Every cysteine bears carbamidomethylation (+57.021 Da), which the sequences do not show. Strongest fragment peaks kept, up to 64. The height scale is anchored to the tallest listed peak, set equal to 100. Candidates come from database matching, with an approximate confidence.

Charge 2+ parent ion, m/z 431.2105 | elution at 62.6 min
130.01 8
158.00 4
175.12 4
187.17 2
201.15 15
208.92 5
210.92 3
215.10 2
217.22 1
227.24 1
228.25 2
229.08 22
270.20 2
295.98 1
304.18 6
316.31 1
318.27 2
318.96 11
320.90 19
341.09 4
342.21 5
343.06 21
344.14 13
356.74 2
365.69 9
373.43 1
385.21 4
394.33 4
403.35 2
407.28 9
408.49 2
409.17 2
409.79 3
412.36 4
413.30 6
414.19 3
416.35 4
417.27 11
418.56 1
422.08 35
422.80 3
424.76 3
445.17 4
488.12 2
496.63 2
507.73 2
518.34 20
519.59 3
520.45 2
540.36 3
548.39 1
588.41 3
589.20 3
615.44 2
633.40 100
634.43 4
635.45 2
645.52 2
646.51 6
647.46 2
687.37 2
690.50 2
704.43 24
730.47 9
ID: [+26.0157]-MADTLER, 0.75
Precursor neutral mass: 860.406 Da
Labelled peaks:
130.01 8 a1
158.00 4 b1
175.12 4 y1
187.17 2 ?
201.15 15 a2
208.92 5 ?
210.92 3 ?
215.10 2 ?
217.22 1 ?
227.24 1 ?
228.25 2 ?
229.08 22 b2
270.20 2 ?
295.98 1 ?
304.18 6 y2
316.31 1 ?
318.27 2 ?
318.96 11 ?
320.90 19 ?
341.09 4 ?
342.21 5 ?
343.06 21 ?
344.14 13 b3
356.74 2 ?
365.69 9 ?
373.43 1 ?
385.21 4 ?
394.33 4 ?
403.35 2 ?
407.28 9 ?
408.49 2 ?
409.17 2 ?
409.79 3 ?
412.36 4 ?
413.30 6 ?
414.19 3 ?
416.35 4 ?
417.27 11 y3
418.56 1 ?
422.08 35 precursor-H2O^2
422.80 3 ?
424.76 3 ?
445.17 4 b4
488.12 2 ?
496.63 2 ?
507.73 2 ?
518.34 20 y4
519.59 3 ?
520.45 2 ?
540.36 3 b5-H2O
548.39 1 ?
588.41 3 ?
589.20 3 ?
615.44 2 ?
633.40 100 y5
634.43 4 y5 isotope
635.45 2 ?
645.52 2 ?
646.51 6 ?
647.46 2 ?
687.37 2 ?
690.50 2 ?
704.43 24 y6
730.47 9 ?

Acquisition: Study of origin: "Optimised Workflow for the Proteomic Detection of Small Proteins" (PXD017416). Sampled organism(s): Bacillus subtilis subsp. subtilis str. 168. Sample conditions: strain: 168 trp+; material: cells; extract: trypsin digest; method: LTQ Orbitrap Elite, CID. Digested with trypsin. These are CID spectra. MS2 resolution: low (0.5 m/z tolerance).